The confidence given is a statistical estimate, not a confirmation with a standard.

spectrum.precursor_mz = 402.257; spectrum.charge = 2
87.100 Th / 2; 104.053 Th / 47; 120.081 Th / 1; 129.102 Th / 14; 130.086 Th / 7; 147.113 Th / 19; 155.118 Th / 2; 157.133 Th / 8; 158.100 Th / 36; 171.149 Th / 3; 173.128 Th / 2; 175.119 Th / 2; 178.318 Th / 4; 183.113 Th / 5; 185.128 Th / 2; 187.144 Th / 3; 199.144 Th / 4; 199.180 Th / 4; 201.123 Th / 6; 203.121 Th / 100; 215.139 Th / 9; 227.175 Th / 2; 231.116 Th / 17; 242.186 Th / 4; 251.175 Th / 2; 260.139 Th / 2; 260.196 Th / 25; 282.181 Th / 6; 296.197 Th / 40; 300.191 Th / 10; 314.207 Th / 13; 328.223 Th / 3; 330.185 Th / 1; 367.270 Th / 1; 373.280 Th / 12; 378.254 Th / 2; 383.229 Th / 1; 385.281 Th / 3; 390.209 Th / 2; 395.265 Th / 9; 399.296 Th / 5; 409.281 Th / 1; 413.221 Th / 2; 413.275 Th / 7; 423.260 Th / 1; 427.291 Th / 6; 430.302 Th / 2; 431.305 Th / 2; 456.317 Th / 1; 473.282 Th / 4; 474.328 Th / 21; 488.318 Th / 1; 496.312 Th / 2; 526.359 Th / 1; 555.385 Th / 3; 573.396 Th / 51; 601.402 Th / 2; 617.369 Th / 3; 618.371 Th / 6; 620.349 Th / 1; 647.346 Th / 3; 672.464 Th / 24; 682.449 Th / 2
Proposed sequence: MVVTLIK
Estimated probability: 99%
Close rivals: -
Monoisotopic mass: 802.4986 Da
Explained intensity: 80%
Bond coverage: 6 of 6
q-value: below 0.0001
Neutral mass: 802.499 Da
Peak labels: 104.053: M immonium | 129.102: y1-H2O | 130.086: y1-NH3 | 147.113: y1 | 171.149: int. VV-CO | 173.128: int. VT-CO | 183.113: int. VT-H2O | 187.144: int. TL-CO | 199.144: int. VV | 199.180: int. LI-CO | 201.123: int. VT | 203.121: a2 | 215.139: int. TL | 227.175: int. LI | 231.116: b2 | 242.186: y2-H2O | 260.196: y2 | 282.181: int. VVT-H2O | 296.197: int. VTL-H2O | 300.191: int. VVT | 314.207: int. VTL | 328.223: y6-NH3 2+ | 330.185: b3 | 373.280: y3 | 413.221: b4-H2O | 413.275: int. VVTL | 427.291: int. VTLI | 456.317: y4-H2O | 474.328: y4 | 555.385: y5-H2O | 573.396: y5 | 672.464: y6

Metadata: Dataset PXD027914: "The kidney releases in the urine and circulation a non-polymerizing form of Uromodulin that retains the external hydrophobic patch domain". The sample was digested using trypsin. Fragmentation technique: HCD.